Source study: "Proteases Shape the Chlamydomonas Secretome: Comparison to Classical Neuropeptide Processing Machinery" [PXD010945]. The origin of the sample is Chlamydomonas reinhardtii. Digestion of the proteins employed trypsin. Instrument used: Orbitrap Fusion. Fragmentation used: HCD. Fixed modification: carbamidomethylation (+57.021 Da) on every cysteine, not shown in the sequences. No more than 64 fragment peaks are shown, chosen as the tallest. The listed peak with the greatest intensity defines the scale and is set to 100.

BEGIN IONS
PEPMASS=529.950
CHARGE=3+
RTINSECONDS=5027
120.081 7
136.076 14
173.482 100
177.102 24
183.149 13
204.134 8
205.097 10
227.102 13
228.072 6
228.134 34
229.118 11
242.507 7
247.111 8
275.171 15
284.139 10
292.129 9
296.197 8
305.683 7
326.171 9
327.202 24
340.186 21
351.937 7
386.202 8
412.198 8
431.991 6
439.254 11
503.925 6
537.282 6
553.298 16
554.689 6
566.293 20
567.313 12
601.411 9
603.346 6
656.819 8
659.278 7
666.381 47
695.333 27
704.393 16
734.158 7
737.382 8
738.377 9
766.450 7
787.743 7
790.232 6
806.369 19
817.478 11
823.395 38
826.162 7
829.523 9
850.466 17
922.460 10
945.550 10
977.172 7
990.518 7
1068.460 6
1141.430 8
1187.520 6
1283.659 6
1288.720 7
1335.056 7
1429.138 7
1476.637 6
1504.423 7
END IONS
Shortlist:
* VQVPELVQEYQAGK: 99%
Elemental formula: C71H114N18O23
Calculated mass: 1586.8304 Da
Matched intensity: 41%
Bond coverage: 9 of 13
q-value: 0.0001
Source protein: S-(hydroxymethyl)glutathione dehydrogenase (CHLRE_12g543350v5, A0A2K3D6Q9)
Residues: 334-347
Taxon: Chlamydomonas reinhardtii
Annotation:
immonium Y	136.08
y2+	204.13
b2+	228.13
y3+	275.17
internal VPE	326.17
b3+	327.20
internal PEL	340.19
y4-NH3+	386.20
y7++	412.20
internal VPEL	439.25
b5+	553.30
y5+	566.29
internal PELVQ	567.31
b6+	666.38
y6+	695.33
y7-NH3+	806.37
y7+	823.40
y8+	922.46